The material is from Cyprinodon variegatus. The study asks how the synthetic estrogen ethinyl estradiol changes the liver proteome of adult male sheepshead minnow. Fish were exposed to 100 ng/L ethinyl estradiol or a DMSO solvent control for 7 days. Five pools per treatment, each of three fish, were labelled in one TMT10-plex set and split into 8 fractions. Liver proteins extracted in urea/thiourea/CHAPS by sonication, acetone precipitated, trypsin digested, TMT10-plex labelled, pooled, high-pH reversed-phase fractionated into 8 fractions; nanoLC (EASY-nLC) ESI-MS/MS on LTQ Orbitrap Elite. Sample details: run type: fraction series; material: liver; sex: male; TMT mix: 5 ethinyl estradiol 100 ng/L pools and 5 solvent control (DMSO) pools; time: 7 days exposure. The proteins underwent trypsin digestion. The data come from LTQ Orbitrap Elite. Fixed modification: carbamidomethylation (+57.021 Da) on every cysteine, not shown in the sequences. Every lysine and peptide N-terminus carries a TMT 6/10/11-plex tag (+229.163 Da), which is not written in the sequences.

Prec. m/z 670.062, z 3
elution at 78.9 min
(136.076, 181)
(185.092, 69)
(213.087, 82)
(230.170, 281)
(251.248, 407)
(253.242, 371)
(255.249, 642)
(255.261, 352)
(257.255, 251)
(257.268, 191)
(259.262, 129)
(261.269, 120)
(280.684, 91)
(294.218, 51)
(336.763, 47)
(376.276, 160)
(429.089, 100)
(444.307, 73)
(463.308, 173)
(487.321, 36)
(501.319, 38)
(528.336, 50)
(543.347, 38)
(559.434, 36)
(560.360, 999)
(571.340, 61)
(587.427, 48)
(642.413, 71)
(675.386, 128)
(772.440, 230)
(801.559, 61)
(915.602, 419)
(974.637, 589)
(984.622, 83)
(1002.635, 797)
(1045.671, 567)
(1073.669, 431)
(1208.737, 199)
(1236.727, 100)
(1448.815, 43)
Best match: KLTNSAYPDPSK (0.99)
Modifications: only the fixed ones
Calculated mass: 2007.1609 Da
Explained intensity: 67%
Bonds covered: 10 of 11
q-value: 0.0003
Protein match: Tyrosine--tRNA ligase (A0A3Q2FZ91)
Species: Cyprinodon variegatus
Residues whose order the peaks leave open: L2-T3
Assignments:
mz,ion
376.276,y1+
463.308,y2+
560.360,y3+
280.684,y3++
675.386,y4+
772.440,y5+
587.427,b1+
294.218,b1++
801.559,b3+
915.602,b4+
1002.635,b5+
1073.669,b6+
1236.727,b7+
1448.815,b9+
984.622,b5-H2O+
528.336,b6-H2O++
559.434,a1+
974.637,a5+
1045.671,a6+
1208.737,a7+
185.092,internal-PS
213.087,internal-PD
136.076,imm(Y)
230.170,intact tag